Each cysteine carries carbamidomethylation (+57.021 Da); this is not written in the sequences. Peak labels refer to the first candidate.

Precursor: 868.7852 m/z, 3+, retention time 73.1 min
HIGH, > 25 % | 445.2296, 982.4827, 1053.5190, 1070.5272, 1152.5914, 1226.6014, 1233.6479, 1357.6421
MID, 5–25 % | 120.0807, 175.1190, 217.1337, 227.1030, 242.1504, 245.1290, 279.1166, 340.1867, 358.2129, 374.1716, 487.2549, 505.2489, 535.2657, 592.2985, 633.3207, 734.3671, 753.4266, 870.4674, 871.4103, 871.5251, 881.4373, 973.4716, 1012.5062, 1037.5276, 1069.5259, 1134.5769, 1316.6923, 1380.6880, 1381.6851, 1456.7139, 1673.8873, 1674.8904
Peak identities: 175.1190: y1 +R | 1069.5259: y10 | 535.2657: y10^2+ | 242.1504: b2 +QL | 120.0807: F immonium
Best candidate: QLVPIEGLPVDM[+15.9949]LNPPAGCPFAPR
Match confidence: weak
Measured neutral mass: 2603.334 Da

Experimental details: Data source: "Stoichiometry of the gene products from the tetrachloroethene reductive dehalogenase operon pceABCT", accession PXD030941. enzyme=trypsin. The spectra were recorded on Orbitrap Exploris 480.